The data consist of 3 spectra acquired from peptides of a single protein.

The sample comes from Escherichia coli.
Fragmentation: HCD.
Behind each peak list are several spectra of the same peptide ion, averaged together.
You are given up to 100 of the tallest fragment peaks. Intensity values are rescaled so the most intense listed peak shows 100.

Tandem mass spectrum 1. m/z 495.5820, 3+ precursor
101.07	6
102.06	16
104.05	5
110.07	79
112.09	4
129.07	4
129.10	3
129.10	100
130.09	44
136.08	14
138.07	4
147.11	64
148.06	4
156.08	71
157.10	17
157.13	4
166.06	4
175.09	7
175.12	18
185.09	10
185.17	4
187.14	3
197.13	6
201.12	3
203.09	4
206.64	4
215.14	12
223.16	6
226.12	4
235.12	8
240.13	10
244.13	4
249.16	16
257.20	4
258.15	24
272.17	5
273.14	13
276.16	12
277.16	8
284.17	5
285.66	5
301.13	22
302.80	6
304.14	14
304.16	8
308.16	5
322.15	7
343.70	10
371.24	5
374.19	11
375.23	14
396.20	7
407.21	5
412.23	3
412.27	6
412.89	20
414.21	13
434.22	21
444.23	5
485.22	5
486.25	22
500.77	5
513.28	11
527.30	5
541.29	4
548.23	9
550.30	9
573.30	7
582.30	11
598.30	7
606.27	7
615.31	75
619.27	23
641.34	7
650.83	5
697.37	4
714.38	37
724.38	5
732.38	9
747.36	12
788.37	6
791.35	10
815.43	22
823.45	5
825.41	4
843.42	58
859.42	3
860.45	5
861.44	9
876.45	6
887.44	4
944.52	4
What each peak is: 156.08 y1; 284.17 y2; 412.27 y3; 206.64 y3++; 527.30 y4; 641.34 y5; 788.37 y6; 887.44 y7; 444.23 y7++; 500.77 y8++; 582.30 y9++; 650.83 y10++; 434.22 y10+++; 185.09 b2; 322.15 b3; 485.22 b4; 598.30 b5; 697.37 b6; 138.07 y1-H2O; 724.38 y6-CH4SO; 823.45 y7-CH4SO; 412.23 y7-CH4SO++; 550.30 y9-CH4SO++; 573.30 y9-H2O++; 304.14 b3-H2O; 157.10 a2; 414.21 internal HYI; 513.28 internal HYIV; 104.05 M immonium; 110.07 H immonium; 136.08 Y immonium
Potential peptides:
#1 SPHYIVM[+15.9949]NDKKH (99%)

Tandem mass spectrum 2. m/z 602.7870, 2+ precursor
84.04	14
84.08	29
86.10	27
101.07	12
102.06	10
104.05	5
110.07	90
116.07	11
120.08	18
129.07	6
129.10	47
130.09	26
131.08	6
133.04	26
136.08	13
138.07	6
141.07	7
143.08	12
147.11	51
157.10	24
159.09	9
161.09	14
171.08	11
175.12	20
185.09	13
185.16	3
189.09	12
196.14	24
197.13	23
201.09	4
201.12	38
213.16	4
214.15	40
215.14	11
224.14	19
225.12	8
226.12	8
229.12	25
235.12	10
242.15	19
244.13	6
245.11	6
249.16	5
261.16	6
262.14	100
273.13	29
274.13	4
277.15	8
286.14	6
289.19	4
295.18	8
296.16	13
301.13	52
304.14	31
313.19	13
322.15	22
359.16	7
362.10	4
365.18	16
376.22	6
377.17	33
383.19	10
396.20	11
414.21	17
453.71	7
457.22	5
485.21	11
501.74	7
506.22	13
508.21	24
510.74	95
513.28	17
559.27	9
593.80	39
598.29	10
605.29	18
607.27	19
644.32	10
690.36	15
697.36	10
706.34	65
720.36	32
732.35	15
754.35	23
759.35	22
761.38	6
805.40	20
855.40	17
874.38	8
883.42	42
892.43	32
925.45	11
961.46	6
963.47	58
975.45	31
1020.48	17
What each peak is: 147.11 y1; 262.14 y2; 377.17 y3; 508.21 y4; 607.27 y5; 304.14 y5++; 720.36 y6; 883.42 y7; 1020.48 y8; 510.74 y8++; 559.27 y9++; 185.09 b2; 322.15 b3; 485.21 b4; 129.10 y1-H2O; 130.09 y1-NH3; 244.13 y2-H2O; 245.11 y2-NH3; 359.16 y3-H2O; 501.74 y8-H2O++; 157.10 a2; 457.22 a4; 185.16 internal IV-CO; 213.16 internal IV; 235.12 internal PH; 249.16 internal YI-CO; 273.13 internal HY-CO; 277.15 internal YI; 301.13 internal HY; 362.10 internal MN[+0.9840]D; 376.22 internal YIV; 414.21 internal HYI; 513.28 internal HYIV; 84.08 K-NH3 immonium; 86.10 L/I immonium; 104.05 M immonium; 110.07 H immonium; 136.08 Y immonium; 274.13 internal HY-CO isotope
Potential peptides:
#1 SPHYIVMN[+0.9840]DK (99%)

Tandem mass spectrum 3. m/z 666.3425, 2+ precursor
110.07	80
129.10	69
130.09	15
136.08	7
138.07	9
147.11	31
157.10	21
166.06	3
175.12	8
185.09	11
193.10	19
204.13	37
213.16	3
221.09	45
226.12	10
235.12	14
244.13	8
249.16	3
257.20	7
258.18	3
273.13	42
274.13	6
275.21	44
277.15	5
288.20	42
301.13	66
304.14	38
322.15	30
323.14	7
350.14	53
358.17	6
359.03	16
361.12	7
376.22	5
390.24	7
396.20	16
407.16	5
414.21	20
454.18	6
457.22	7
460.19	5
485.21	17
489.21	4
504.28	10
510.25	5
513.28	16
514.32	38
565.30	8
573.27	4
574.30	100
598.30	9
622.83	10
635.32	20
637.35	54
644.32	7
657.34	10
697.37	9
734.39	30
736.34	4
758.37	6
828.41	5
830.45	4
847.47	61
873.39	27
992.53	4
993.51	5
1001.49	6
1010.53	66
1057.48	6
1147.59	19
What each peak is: 147.11 y1; 275.21 y2; 390.24 y3; 504.28 y4; 635.32 y5; 734.39 y6; 847.47 y7; 1010.53 y8; 1147.59 y9; 574.30 y9++; 622.83 y10++; 185.09 b2; 322.15 b3; 485.21 b4; 598.30 b5; 697.37 b6; 828.41 b7; 1057.48 b9; 129.10 y1-H2O; 130.09 y1-NH3; 257.20 y2-H2O; 258.18 y2-NH3; 830.45 y7-NH3; 992.53 y8-H2O; 993.51 y8-NH3; 565.30 y9-H2O++; 304.14 b3-H2O; 157.10 a2; 457.22 a4; 657.34 precursor-H2O++; 213.16 internal IV; 235.12 internal PH; 244.13 internal DK; 249.16 internal YI-CO; 273.13 internal HY-CO; 277.15 internal YI; 301.13 internal HY; 358.17 internal NDK; 361.12 internal MND; 376.22 internal YIV; 414.21 internal HYI; 460.19 internal VMND; 489.21 internal MNDK; 513.28 internal HYIV; 110.07 H immonium; 136.08 Y immonium; 274.13 internal HY-CO isotope
Potential peptides:
#1 SPHYIVMNDKK (99%)

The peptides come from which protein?
Glutamate/gamma-aminobutyrate antiporter (gadC, P63235).

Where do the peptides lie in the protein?
SPHYIVMNDK (500-509), SPHYIVMNDKK (500-510), SPHYIVMNDKKH (500-511).

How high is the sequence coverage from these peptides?
The peptides include 12 of the 511 residues of the protein (2%).